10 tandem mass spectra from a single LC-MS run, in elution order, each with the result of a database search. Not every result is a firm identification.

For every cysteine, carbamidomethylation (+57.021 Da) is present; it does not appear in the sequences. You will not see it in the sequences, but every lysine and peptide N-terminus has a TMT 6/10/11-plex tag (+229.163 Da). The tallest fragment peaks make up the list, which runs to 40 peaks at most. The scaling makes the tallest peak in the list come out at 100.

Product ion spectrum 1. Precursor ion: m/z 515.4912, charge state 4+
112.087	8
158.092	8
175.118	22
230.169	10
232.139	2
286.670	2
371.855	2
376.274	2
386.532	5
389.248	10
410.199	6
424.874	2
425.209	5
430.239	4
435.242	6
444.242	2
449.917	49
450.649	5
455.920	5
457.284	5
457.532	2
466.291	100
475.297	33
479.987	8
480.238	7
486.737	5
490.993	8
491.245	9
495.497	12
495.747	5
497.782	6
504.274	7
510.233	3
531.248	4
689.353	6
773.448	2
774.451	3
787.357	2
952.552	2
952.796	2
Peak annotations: y1 at 175.118; y3 at 389.248; y4 at 504.274; y6 at 689.353; b3^2 at 286.670; b10^3 at 457.532; y1-NH3 at 158.092; y7-NH3 at 787.357; prec-H3PO4^4 at 490.993; immonium R-NH3 at 112.087; whole tag at 230.169; prec-H3PO4^4 isotope at 491.245
Peptide: RGETSGRS(ph)DDNADTIR, probability 0.40 or RGETS(ph)GRSDDNADTIR, probability 0.25 or RGET(ph)SGRSDDNADTIR, probability 0.25
The site of the modification is ambiguous.

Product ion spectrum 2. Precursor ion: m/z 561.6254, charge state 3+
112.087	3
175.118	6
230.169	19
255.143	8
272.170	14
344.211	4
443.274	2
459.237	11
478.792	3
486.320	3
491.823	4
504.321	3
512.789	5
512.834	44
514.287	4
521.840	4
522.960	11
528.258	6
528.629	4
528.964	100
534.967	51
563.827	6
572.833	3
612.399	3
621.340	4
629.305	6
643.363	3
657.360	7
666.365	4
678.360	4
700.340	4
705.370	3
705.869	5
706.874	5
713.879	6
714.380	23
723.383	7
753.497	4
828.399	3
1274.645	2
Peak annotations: y1 at 175.118; y2 at 272.170; y5^2 at 443.274; y6^2 at 478.792; b1 at 344.211; b2 at 459.237; y2-NH3 at 255.143; y3-NH3 at 612.399; y8-H3PO4^2 at 563.827; y9-H3PO4^2 at 621.340; b3-H3PO4 at 528.258; b4-H3PO4 at 629.305; b5-H3PO4 at 700.340; b6-H3PO4 at 828.399; b8-H3PO4^2 at 657.360; prec-H3PO4^3 at 528.964; int. QK at 486.320; immonium R-NH3 at 112.087; whole tag at 230.169
Peptide: NDS(ph)TAQQKPR, probability 0.80 or NDST(ph)AQQKPR, probability 0.15
The site of the modification is ambiguous.

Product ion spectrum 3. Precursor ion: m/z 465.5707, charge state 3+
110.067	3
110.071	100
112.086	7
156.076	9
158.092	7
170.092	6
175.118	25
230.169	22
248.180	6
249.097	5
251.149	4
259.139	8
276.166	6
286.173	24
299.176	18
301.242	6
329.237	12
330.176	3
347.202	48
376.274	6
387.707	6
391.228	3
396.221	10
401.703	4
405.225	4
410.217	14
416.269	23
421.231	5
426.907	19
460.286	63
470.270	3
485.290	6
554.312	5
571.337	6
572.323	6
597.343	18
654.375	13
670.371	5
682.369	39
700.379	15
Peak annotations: y1 at 175.118; y2 at 276.166; y3 at 347.202; y4 at 460.286; y5 at 597.343; y5^2 at 299.176; b1 at 329.237; b2 at 416.269; y1-NH3 at 158.092; y2-NH3 at 259.139; y3-NH3 at 330.176; b3-H3PO4 at 485.290; b4-H3PO4 at 572.323; b5-H3PO4 at 700.379; a1 at 301.242; int. HL at 251.149; int. LAT at 286.173; immonium H at 110.071; immonium R-NH3 at 112.086; whole tag at 230.169
Peptide: VSS(ph)SQHLATR, probability 0.60 or VSSS(ph)QHLATR, probability 0.40
The site of the modification is ambiguous.

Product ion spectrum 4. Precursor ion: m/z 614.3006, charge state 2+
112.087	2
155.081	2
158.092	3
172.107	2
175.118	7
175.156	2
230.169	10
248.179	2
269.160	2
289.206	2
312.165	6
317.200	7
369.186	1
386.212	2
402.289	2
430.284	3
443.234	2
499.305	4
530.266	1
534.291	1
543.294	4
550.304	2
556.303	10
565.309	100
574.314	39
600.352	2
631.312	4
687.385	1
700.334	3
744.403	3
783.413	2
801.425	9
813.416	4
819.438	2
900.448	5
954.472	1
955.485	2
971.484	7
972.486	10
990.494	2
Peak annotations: y1 at 175.118; y4 at 386.212; y5 at 443.234; y6 at 530.266; y7 at 631.312; b1 at 317.200; b2 at 430.284; y1-NH3 at 158.092; y3-NH3 at 312.165; y4-NH3 at 369.186; y8-H3PO4 at 700.334; y9-H3PO4 at 813.416; b3-H3PO4 at 499.305; b4-H3PO4 at 600.352; b5-H3PO4 at 687.385; b6-H3PO4 at 744.403; b7-H3PO4 at 801.425; a1 at 289.206; a2 at 402.289; prec-H3PO4^2 at 565.309; int. GP at 155.081; immonium R-NH3 at 112.087; whole tag at 230.169
Peptide: SIS(ph)TSGGPGR, probability 0.99

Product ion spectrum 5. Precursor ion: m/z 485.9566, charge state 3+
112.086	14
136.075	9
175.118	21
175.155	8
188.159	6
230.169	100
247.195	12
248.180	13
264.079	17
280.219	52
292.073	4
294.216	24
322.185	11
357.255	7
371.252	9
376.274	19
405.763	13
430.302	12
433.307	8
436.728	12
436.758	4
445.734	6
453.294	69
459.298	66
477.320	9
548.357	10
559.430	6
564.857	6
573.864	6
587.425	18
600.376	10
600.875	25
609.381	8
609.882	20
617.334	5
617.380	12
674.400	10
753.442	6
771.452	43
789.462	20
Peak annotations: y1 at 376.274; y2 at 477.320; y3 at 548.357; b1 at 587.425; b1^2 at 294.216; b3^2 at 371.252; y4-H3PO4 at 617.380; y5-H3PO4 at 674.400; y6-H3PO4 at 771.452; b4-H3PO4^2 at 405.763; a1 at 559.430; prec-H3PO4^3 at 453.294; whole tag at 230.169
Peptide: KPGS(ph)ATK, probability 0.95

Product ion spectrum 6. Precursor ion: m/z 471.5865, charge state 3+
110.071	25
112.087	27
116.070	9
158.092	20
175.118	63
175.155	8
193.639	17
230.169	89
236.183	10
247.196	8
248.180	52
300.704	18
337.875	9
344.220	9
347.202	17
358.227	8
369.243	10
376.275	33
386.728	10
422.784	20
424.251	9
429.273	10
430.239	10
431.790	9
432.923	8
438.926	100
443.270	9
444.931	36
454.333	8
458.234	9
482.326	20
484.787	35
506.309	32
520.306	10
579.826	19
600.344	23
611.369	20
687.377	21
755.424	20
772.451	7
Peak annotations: y1 at 175.118; y3 at 347.202; b1^2 at 193.639; b5 at 772.451; b5^2 at 386.728; b6^2 at 443.270; y1-NH3 at 158.092; y4-H3PO4 at 430.239; y6-H3PO4 at 600.344; y7-H3PO4 at 687.377; b2-NH3 at 482.326; b3-NH3 at 611.369; b5-NH3 at 755.424; b7-H3PO4^2 at 484.787; b8-H3PO4^2 at 520.306; prec-H3PO4^3 at 438.926; immonium R-NH3 at 112.087; whole tag at 230.169
Peptide: RLESGLT(ph)ATR, probability 0.99

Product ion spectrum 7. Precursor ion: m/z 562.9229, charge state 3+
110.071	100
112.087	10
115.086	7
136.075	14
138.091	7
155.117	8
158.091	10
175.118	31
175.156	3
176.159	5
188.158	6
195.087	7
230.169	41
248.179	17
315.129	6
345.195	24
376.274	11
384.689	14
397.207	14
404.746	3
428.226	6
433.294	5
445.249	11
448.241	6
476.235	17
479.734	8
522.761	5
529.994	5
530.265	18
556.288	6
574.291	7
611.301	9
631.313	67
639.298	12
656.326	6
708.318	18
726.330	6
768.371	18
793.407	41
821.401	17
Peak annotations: y1 at 175.118; y4 at 445.249; y5 at 574.291; y6 at 631.313; y7 at 768.371; y7^2 at 384.689; b1 at 345.195; b2 at 476.235; b3 at 639.298; y1-NH3 at 158.091; y4-NH3 at 428.226; b4-H3PO4 at 708.318; b5-H3PO4 at 821.401; b6-H3PO4^2 at 479.734; a2 at 448.241; a3 at 611.301; prec-H3PO4^3 at 530.265; int. HG at 195.087; int. GEQ at 315.129; immonium H at 110.071; immonium R-NH3 at 112.087; immonium Y at 136.075; whole tag at 230.169
Peptide: DMYS(ph)IHGEQAAR, probability 0.99

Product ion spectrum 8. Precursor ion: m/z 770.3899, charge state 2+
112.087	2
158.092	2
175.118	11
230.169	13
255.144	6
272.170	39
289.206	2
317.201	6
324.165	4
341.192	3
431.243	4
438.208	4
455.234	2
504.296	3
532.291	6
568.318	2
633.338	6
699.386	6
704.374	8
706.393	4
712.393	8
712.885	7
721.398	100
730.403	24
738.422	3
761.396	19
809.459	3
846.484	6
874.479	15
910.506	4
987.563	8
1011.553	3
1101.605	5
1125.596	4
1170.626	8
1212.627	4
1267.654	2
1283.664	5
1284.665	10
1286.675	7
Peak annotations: y1 at 175.118; y2 at 272.170; b1 at 317.201; b2 at 431.243; b3 at 532.291; b4 at 633.338; b5 at 704.374; b6 at 761.396; b7 at 874.479; b8 at 987.563; b9 at 1101.605; y1-NH3 at 158.092; y2-NH3 at 255.144; y3-H3PO4 at 341.192; y4-H3PO4 at 455.234; y5-H3PO4 at 568.318; y7-H3PO4 at 738.422; y8-H3PO4 at 809.459; y9-H3PO4 at 910.506; y10-H3PO4 at 1011.553; y11-H3PO4 at 1125.596; b10-H3PO4 at 1170.626; a1 at 289.206; a3 at 504.296; a7 at 846.484; prec-H3PO4^2 at 721.398; immonium R-NH3 at 112.087; whole tag at 230.169
Peptide: SNTTAGILNS(ph)PR, probability 0.99

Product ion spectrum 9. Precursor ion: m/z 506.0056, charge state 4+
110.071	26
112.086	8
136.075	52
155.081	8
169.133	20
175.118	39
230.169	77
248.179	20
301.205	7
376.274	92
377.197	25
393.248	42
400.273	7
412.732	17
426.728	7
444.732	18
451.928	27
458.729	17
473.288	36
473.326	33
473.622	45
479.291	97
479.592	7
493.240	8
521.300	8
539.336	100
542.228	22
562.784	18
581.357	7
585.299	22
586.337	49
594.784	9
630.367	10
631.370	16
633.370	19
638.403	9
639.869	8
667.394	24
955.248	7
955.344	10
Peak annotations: y1 at 376.274; y2 at 539.336; y3 at 638.403; b1 at 301.205; b3 at 585.299; b3-CH4SO at 521.300; b5-H3PO4^2 at 377.197; b6-H3PO4^2 at 458.729; b7-H2O^2 at 542.228; b9-H3PO4^2 at 594.784; immonium H at 110.071; immonium Y at 136.075; whole tag at 230.169
Peptide: AM(ox)HVS(ph)YSQGPVYK, probability 0.98

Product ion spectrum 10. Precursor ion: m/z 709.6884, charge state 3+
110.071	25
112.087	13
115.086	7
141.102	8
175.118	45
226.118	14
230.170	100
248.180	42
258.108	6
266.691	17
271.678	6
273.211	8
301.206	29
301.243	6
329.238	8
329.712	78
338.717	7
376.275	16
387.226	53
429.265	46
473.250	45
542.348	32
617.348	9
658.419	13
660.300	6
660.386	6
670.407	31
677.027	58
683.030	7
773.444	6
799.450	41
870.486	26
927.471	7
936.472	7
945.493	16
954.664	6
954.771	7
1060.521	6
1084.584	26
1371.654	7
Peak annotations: y1 at 175.118; y2^2 at 266.691; b1 at 301.206; b2 at 429.265; b3 at 542.348; b4 at 670.407; b5 at 799.450; b6 at 870.486; b8 at 1084.584; b11 at 1371.654; y4-H3PO4 at 658.419; y4-H3PO4^2 at 329.712; y5-H3PO4 at 773.444; y5-H3PO4^2 at 387.226; y7-H3PO4 at 945.493; y7-H3PO4^2 at 473.250; y8-H3PO4 at 1060.521; a1 at 273.211; prec-H3PO4^3 at 677.027; int. QE at 258.108; immonium R-NH3 at 112.087; whole tag at 230.170
Peptide: AQLQEAVDGDDGS(ph)KR, probability 0.99

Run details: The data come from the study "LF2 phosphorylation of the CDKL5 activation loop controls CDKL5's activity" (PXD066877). Origin (species): Chlamydomonas reinhardtii. Sample details: method: TMT 6-plex, Q Exactive Plus. Enzyme: trypsin. The experiment used HCD for fragmentation.